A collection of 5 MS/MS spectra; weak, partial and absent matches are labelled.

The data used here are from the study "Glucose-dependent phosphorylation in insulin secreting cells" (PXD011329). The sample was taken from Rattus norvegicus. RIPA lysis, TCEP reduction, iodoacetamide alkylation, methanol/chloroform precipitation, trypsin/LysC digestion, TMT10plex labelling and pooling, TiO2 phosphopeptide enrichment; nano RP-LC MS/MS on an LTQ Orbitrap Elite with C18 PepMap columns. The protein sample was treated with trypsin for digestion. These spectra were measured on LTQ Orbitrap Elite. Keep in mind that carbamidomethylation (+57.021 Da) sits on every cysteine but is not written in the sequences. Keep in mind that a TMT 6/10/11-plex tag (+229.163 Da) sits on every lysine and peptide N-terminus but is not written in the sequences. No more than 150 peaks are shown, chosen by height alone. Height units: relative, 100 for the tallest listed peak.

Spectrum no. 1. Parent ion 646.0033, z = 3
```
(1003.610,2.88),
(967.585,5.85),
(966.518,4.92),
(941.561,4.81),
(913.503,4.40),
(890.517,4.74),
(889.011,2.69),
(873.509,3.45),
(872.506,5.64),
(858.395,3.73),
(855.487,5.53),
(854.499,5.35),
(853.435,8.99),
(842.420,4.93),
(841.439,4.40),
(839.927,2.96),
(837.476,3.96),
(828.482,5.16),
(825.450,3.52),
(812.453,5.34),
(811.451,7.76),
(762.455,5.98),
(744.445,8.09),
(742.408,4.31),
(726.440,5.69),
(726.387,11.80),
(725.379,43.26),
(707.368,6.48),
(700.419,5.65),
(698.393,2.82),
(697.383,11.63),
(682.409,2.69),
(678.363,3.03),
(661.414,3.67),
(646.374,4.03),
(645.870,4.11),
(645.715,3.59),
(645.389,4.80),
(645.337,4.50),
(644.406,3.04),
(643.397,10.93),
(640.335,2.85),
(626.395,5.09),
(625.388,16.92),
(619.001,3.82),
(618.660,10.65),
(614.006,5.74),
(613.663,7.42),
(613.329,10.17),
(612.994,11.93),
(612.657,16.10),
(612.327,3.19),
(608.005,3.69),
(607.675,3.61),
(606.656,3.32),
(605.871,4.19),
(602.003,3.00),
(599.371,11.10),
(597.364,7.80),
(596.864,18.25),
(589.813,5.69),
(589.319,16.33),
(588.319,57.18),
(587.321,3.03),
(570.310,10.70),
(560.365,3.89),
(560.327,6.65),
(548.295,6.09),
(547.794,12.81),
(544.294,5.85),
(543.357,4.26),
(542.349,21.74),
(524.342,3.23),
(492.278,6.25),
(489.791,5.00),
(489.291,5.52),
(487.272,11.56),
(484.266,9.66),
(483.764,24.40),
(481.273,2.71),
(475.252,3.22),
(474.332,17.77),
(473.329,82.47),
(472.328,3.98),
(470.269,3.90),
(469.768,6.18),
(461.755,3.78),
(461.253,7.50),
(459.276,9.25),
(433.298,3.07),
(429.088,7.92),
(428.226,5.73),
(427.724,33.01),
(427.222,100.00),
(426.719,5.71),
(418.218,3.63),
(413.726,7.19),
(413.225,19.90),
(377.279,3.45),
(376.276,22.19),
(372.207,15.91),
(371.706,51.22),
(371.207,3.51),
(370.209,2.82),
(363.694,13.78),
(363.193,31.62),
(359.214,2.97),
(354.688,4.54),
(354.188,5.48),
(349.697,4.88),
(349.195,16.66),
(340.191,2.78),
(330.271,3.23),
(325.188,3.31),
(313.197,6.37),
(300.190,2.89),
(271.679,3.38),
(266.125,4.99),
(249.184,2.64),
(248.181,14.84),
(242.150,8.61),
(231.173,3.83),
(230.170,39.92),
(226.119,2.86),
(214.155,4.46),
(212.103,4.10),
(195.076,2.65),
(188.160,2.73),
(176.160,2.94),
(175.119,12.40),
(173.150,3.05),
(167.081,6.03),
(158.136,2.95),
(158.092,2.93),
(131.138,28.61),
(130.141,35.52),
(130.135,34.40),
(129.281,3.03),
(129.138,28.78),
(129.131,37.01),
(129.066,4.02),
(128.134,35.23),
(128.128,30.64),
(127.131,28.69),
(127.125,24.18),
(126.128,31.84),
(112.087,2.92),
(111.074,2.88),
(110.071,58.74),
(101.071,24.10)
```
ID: EGATHQLQTTS[Phospho]PK
Estimated confidence: highly likely, 95%
Assignments: imm Q 101.071 | imm H 110.071 | imm H isotope 111.074 | tag reporter 126.128 | tag reporter 127.125 | tag reporter 127.131 | tag reporter 128.128 | tag reporter 128.134 | internal-GA 129.066 | tag reporter 129.131 | tag reporter 129.138 | tag reporter 130.135 | tag reporter 130.141 | tag reporter 131.138 | internal-QL-28 214.155 | intact tag 230.170 | intact tag isotope 231.173 | internal-QL 242.150 | internal-HQ 266.125 | y3-98(2+) 271.679 | b5-18(2+) 354.188 | b5-18(2+) isotope 354.688 | b1 359.214 | b5(2+) 363.193 | b5(2+) isotope 363.694 | internal-QLQ 370.209 | y1 376.276 | y1 isotope 377.279 | b6-18(2+) 418.218 | b6(2+) 427.222 | b6(2+) isotope 427.724 | b6(2+) 2nd isotope 428.226 | a3 459.276 | y2 473.329 | y2 isotope 474.332 | b7-17(2+) 475.252 | b7(2+) 483.764 | b7(2+) isotope 484.266 | b3 487.272 | y3-98 542.349 | y3-98 isotope 543.357 | b8(2+) 547.794 | b8(2+) isotope 548.295 | a4 560.327 | b4-18 570.310 | b4 588.319 | b4 isotope 589.319 | y4-98 643.397 | y4-98 isotope 644.406 | a5 697.383 | a5 isotope 698.393 | b5-18 707.368 | b5 725.379 | b5 isotope 726.387 | y5-98 744.445 | y5 842.420 | b6 853.435 | y6-98 872.506 | y6-98 isotope 873.509 | b7 966.518

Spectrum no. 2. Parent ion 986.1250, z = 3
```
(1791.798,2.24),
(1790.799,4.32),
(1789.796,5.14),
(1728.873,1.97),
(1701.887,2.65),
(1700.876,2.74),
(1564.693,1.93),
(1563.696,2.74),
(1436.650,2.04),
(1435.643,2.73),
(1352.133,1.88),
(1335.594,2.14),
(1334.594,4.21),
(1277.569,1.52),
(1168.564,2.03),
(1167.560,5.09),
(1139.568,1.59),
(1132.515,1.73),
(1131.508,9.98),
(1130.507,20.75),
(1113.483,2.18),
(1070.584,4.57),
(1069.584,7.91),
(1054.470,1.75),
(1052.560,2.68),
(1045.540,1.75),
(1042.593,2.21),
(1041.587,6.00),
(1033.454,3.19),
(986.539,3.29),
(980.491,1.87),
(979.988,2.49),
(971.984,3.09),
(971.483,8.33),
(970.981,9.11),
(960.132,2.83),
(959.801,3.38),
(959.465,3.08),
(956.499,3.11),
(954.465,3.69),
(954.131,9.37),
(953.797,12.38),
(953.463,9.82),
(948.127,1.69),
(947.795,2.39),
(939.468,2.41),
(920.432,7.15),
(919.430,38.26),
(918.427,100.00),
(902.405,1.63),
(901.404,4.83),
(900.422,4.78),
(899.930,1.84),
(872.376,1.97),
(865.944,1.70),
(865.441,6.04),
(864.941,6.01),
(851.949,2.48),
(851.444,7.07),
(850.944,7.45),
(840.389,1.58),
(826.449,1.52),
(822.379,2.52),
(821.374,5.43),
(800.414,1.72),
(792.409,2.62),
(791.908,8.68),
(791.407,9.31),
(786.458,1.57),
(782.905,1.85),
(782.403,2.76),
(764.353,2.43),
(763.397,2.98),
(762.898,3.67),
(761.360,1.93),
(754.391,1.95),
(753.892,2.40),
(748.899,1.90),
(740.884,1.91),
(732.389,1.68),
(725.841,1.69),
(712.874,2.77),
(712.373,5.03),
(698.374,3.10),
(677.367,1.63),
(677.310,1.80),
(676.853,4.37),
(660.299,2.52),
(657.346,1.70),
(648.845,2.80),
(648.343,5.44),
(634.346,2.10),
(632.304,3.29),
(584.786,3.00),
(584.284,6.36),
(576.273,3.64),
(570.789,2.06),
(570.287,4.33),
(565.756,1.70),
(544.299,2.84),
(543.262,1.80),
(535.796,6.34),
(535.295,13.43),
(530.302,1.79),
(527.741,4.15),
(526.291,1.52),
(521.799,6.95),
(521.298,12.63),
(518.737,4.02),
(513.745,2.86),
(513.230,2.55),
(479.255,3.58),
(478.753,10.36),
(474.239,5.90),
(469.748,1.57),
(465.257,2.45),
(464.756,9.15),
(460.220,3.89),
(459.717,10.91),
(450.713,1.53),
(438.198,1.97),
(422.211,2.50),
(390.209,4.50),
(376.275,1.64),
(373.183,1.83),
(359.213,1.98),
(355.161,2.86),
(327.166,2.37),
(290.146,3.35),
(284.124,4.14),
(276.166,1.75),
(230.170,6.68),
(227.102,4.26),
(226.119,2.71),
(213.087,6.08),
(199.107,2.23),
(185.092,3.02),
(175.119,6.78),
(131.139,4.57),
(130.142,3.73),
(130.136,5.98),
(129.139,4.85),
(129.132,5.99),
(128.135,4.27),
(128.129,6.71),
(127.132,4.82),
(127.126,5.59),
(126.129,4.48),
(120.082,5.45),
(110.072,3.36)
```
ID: EDS[Phospho]RGSLIPEGATGFPDPGSTGENTR
Estimated confidence: more likely than not, 70%
Alternative assignments: EDSRGS[Phospho]LIPEGATGFPDPGSTGENTR (less likely, 30%)
Assignments under the best match: imm F 120.082 | tag reporter 126.129 | tag reporter 127.126 | tag reporter 127.132 | tag reporter 128.129 | tag reporter 128.135 | tag reporter 129.132 | tag reporter 129.139 | tag reporter 130.136 | tag reporter 130.142 | tag reporter 131.139 | y1 175.119 | internal-PD-28 185.092 | internal-PE-28 199.107 | internal-PD 213.087 | internal-PE 227.102 | intact tag 230.170 | y2 276.166 | internal-PEG 284.124 | internal-PEGA 355.161 | b1 359.213 | y3-17 373.183 | y3 390.209 | b6-98(2+) 422.211 | y9-18(2+) 450.713 | y9(2+) 459.717 | y9(2+) isotope 460.220 | b2 474.239 | b7-98(2+) 478.753 | b7-98(2+) isotope 479.255 | internal-PEGATG 513.230 | b7-18(2+) 518.737 | b7(2+) 527.741 | b8-98(2+) 535.295 | b8-98(2+) isotope 535.796 | b3-98 543.262 | y11(2+) 565.756 | y5 576.273 | b8(2+) 584.284 | b8(2+) isotope 584.786 | b10-98(2+) 648.343 | b10-98(2+) isotope 648.845 | y6-17 660.299 | b11-98(2+) 676.853 | b12-98(2+) 712.373 | b12-98(2+) isotope 712.874 | b11(2+) 725.841 | b12(2+) 761.360 | b13-98(2+) 762.898 | b13-98(2+) isotope 763.397 | y7 764.353 | b14-98(2+) 791.407 | b14-98(2+) isotope 791.908 | b14-98(2+) 2nd isotope 792.409 | y8 821.374 | y8 isotope 822.379 | b14(2+) 840.389 | b15-98(2+) 864.941 | b15-98(2+) isotope 865.441 | b15-98(2+) 2nd isotope 865.944 | y9-18 900.422 | y9-17 901.404 | y9-17 isotope 902.405 | y9 918.427 | y9 isotope 919.430 | y9 2nd isotope 920.432 | precursor-98(3+) 953.463 | precursor-98(3+) isotope 953.797 | precursor-98(3+) 2nd isotope 954.131 | precursor-98(3+) 3rd isotope 954.465 | b7-98 956.499 | b17-98(2+) 970.981 | b17-98(2+) isotope 971.483 | b17-98(2+) 2nd isotope 971.984 | y10 1033.454 | b7 1054.470 | b8-98 1069.584 | b8-98 isotope 1070.584 | y11-17 1113.483 | y11 1130.507 | y11 isotope 1131.508 | y11 2nd isotope 1132.515 | a8 1139.568 | b8 1167.560 | b8 isotope 1168.564 | y12 1277.569 | y13 1334.594 | y13 isotope 1335.594 | y14 1435.643 | y14 isotope 1436.650 | y16 1563.696 | y16 isotope 1564.693 | b15-98 1728.873 | y18 1789.796 | y18 isotope 1790.799 | y18 2nd isotope 1791.798

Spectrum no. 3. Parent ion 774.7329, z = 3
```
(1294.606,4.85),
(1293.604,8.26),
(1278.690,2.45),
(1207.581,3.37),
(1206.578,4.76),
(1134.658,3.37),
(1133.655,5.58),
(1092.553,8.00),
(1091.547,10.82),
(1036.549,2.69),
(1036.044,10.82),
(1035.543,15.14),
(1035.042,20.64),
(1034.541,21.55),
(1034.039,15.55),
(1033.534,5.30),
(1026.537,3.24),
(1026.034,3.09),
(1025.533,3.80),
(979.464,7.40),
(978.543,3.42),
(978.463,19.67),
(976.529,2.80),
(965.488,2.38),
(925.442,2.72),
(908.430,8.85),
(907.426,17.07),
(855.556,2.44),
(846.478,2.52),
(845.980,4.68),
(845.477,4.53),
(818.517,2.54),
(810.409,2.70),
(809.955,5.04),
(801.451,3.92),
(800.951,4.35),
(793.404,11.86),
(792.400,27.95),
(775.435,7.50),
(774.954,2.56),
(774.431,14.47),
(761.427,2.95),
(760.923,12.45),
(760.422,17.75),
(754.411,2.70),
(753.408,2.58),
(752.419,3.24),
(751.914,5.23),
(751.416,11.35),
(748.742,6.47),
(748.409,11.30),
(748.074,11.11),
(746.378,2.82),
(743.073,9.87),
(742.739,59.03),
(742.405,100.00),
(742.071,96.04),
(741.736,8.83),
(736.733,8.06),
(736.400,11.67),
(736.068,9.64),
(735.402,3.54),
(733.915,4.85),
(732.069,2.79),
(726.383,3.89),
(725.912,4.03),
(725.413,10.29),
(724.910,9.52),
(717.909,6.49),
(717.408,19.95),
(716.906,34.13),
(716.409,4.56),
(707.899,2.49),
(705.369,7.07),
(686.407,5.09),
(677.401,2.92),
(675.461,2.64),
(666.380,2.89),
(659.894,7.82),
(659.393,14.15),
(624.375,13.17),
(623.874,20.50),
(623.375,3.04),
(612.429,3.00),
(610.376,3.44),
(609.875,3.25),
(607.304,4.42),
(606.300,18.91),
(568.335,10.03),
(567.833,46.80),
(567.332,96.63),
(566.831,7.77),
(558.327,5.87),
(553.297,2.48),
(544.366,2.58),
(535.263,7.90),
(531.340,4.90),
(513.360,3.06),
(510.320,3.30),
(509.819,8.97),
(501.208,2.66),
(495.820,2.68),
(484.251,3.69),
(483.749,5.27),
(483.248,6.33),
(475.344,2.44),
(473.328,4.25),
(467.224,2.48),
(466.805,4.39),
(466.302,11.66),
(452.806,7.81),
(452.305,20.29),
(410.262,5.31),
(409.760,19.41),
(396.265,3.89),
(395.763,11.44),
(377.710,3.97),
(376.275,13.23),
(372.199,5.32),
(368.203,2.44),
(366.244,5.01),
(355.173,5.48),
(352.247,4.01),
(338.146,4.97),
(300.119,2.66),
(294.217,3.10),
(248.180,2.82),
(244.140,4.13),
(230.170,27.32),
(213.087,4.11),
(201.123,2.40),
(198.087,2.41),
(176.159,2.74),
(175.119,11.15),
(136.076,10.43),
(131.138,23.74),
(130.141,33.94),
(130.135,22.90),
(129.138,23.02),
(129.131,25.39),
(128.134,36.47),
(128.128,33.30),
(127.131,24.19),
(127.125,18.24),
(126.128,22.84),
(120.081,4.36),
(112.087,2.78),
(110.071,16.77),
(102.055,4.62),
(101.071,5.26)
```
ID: KGSSISDLADSVAYQS[Phospho]R
Estimated confidence: almost certain, 99%
Assignments: imm Q 101.071 | imm R-17 112.087 | tag reporter 126.128 | tag reporter 127.125 | tag reporter 127.131 | tag reporter 128.128 | tag reporter 128.134 | tag reporter 129.131 | tag reporter 129.138 | tag reporter 130.135 | tag reporter 130.141 | tag reporter 131.138 | imm Y 136.076 | y1 175.119 | internal-SI 201.123 | intact tag 230.170 | y2-98 244.140 | b1(2+) 294.217 | b3(2+) 366.244 | y3-98 372.199 | b4(2+) 409.760 | b4(2+) isotope 410.262 | b5(2+) 466.302 | b5(2+) isotope 466.805 | b6(2+) 509.819 | b6(2+) isotope 510.320 | y4-98 535.263 | b7-18(2+) 558.327 | b7(2+) 567.332 | b7(2+) isotope 567.833 | b7(2+) 2nd isotope 568.335 | y5-98 606.300 | y5-98 isotope 607.304 | b8(2+) 623.874 | b8(2+) isotope 624.375 | b9(2+) 659.393 | b9(2+) isotope 659.894 | y6-98 705.369 | b10-18(2+) 707.899 | b10(2+) 716.906 | b10(2+) isotope 717.408 | b10(2+) 2nd isotope 717.909 | precursor-98(3+) 742.071 | precursor-98(3+) isotope 742.405 | precursor-98(3+) 2nd isotope 742.739 | precursor-98(3+) 3rd isotope 743.073 | b11-18(2+) 751.416 | b11-18(2+) isotope 751.914 | b11-18(2+) 2nd isotope 752.419 | b11(2+) 760.422 | b11(2+) isotope 760.923 | b11(2+) 2nd isotope 761.427 | y7-98 792.400 | y7-98 isotope 793.404 | b12-18(2+) 800.951 | b12-18(2+) isotope 801.451 | b12(2+) 809.955 | b4 818.517 | b13(2+) 845.477 | b13(2+) isotope 845.980 | b13(2+) 2nd isotope 846.478 | y8-98 907.426 | y8-98 isotope 908.430 | y9-98 978.463 | y9-98 isotope 979.464 | y10-98 1091.547 | y10-98 isotope 1092.553 | b7 1133.655 | b7 isotope 1134.658 | y11-98 1206.578 | y11-98 isotope 1207.581 | y12-98 1293.604 | y12-98 isotope 1294.606

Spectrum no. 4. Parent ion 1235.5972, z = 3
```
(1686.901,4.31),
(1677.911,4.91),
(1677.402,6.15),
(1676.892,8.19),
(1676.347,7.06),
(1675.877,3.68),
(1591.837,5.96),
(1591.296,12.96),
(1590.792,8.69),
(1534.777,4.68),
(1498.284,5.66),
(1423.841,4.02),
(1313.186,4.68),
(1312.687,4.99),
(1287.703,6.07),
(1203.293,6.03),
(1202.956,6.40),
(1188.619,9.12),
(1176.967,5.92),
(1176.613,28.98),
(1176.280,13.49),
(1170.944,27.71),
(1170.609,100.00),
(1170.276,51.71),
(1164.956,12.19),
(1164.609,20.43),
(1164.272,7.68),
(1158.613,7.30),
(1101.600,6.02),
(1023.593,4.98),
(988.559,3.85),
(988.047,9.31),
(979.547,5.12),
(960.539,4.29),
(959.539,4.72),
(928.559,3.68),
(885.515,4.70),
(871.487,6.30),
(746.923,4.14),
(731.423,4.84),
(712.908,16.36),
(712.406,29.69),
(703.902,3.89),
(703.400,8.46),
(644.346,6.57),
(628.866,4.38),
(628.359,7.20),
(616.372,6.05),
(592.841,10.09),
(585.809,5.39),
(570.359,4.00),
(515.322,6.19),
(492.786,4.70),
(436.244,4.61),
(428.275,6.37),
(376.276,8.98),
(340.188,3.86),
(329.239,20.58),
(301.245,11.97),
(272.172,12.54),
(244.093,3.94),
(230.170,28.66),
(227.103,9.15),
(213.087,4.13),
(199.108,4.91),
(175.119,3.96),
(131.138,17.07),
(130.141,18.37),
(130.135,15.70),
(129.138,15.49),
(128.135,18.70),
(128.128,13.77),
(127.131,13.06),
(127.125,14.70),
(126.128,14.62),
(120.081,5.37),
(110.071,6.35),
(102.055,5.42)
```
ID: VWTSLS[Phospho]SESVSCPQGSLS[Phospho]PAASLIQVSERPR
Estimated confidence: about even, 40%
Alternative assignments: VWTSLSS[Phospho]ESVSCPQGSLS[Phospho]PAASLIQVSERPR (less likely, 25%); VWTSLSSES[Phospho]VSCPQGSLS[Phospho]PAASLIQVSERPR (less likely, 20%); VWTSLSSESVS[Phospho]CPQGSLS[Phospho]PAASLIQVSERPR (less likely, 10%)
Assignments under the best match: imm E 102.055 | tag reporter 126.128 | tag reporter 127.125 | tag reporter 127.131 | tag reporter 128.128 | tag reporter 128.135 | tag reporter 129.138 | tag reporter 130.135 | tag reporter 130.141 | tag reporter 131.138 | y1 175.119 | intact tag 230.170 | y2 272.172 | a1 301.245 | b1 329.239 | y3 428.275 | y7(2+) 436.244 | y8(2+) 492.786 | b2 515.322 | y10(2+) 592.841 | b3 616.372 | y11(2+) 628.359 | y11(2+) isotope 628.866 | y5 644.346 | b4 703.400 | y13(2+) 712.406 | y13(2+) isotope 712.908 | y14-98(2+) 746.923 | y7 871.487 | b6-98 885.515 | y19-98(2+) 988.047 | b8-98 1101.600 | b9-98 1188.619 | precursor-98(3+) 1202.956 | precursor-98(3+) isotope 1203.293 | b10-98 1287.703 | y25-98(2+) 1312.687 | y25-98(2+) isotope 1313.186 | y14 1590.792

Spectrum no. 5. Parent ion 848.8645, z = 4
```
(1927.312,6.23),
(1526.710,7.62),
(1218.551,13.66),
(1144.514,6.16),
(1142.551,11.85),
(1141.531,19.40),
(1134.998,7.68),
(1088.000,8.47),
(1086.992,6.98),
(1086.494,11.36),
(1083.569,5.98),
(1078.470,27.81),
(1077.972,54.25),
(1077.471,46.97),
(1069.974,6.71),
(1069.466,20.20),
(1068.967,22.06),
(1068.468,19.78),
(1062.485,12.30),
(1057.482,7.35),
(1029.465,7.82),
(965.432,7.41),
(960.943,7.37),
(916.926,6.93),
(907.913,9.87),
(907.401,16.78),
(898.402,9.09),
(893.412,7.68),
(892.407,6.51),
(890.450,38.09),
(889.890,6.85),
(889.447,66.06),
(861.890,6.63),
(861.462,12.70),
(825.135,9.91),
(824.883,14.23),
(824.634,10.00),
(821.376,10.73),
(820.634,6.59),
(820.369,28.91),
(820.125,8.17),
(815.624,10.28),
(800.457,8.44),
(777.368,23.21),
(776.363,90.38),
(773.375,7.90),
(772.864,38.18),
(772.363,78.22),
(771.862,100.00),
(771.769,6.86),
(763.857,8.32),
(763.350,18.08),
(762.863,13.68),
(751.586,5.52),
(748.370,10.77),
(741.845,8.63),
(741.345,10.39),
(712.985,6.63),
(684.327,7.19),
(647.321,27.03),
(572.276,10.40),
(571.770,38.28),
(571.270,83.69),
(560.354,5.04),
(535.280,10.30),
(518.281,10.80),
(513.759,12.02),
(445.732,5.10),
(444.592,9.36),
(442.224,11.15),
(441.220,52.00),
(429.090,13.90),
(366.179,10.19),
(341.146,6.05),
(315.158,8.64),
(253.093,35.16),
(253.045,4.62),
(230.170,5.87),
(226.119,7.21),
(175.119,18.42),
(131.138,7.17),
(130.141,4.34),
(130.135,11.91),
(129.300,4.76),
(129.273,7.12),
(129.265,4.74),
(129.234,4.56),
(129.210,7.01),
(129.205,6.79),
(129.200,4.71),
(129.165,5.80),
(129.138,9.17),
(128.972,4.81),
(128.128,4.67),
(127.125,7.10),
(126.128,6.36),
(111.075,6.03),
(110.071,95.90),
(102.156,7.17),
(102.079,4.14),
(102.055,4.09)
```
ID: GGSSEELHDPQDS[Phospho]SDPARPGNEHQDHER
Estimated confidence: about even, 50%
Alternative assignments: GGSSEELHDPQDSS[Phospho]DPARPGNEHQDHER (about even, 40%)
Assignments under the best match: imm E 102.055 | imm H 110.071 | imm H isotope 111.075 | tag reporter 126.128 | tag reporter 127.125 | tag reporter 128.128 | tag reporter 129.138 | tag reporter 130.135 | tag reporter 130.141 | tag reporter 131.138 | y1 175.119 | internal-PQ 226.119 | intact tag 230.170 | internal-HD 253.093 | internal-DPQ 341.146 | internal-LHD 366.179 | y3 441.220 | y3 isotope 442.224 | b8(2+) 513.759 | b4 518.281 | b9(2+) 571.270 | b9(2+) isotope 571.770 | b9(2+) 2nd isotope 572.276 | b5 647.321 | b12(2+) 741.345 | b12(2+) isotope 741.845 | a6 748.370 | y13-18(2+) 762.863 | y13-17(2+) 763.350 | y13-17(2+) isotope 763.857 | y13(2+) 771.862 | y13(2+) isotope 772.363 | y13(2+) 2nd isotope 772.864 | b6 776.363 | b6 isotope 777.368 | y14-18(2+) 820.369 | b7 889.447 | b7 isotope 890.450 | y16-98(2+) 907.401 | y19-98(2+) 1077.471 | y19-98(2+) isotope 1077.972 | y19-98(2+) 2nd isotope 1078.470 | b9 1141.531